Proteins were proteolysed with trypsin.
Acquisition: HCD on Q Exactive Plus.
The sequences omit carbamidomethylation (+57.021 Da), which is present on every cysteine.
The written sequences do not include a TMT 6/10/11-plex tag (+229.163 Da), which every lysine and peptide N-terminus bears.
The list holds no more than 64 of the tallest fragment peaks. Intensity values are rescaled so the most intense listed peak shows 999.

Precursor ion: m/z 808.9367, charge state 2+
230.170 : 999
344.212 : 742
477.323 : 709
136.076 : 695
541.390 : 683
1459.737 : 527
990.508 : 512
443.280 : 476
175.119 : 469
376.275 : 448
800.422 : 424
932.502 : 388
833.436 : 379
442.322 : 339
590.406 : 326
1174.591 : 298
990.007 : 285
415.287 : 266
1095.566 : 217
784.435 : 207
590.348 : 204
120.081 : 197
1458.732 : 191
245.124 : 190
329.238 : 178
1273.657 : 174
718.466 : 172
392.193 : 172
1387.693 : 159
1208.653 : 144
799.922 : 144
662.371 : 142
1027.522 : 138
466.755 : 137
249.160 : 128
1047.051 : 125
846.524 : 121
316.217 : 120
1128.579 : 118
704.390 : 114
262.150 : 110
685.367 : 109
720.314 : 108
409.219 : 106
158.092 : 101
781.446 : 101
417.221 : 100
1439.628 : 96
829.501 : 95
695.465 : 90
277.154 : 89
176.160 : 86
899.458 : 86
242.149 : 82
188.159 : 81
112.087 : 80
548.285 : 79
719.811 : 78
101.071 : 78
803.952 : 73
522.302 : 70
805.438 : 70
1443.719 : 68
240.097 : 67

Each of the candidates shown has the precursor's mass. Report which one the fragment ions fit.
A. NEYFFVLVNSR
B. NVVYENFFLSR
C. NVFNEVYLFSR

The peptide is NVFNEVYLFSR (C). b and y ions that find a matching peak: 4 for A, 8 for B and 17 for C.

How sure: 99%
Assignments: 230.170 is cleaved tag, 344.212 is b1, 136.076 is Imm-Y, 443.280 is b2, 175.119 is y1, 800.422 is p-NH3^2, 932.502 is b6, 833.436 is b5, 1174.591 is y9, 415.287 is a2, 1095.566 is b7, 784.435 is y6, 590.348 is b3, 120.081 is Imm-F, 245.124 is y2-NH3, 1273.657 is y10, 392.193 is y3-NH3, 1208.653 is b8, 799.922 is p-H2O^2, 1027.522 is y8, 249.160 is int(YL-CO), 316.217 is a1, 704.390 is b4, 262.150 is y2, 685.367 is y5, 409.219 is y3, 158.092 is y1-NH3, 277.154 is int(YL), 112.087 is Imm-R-NH3, 522.302 is y4, 805.438 is a5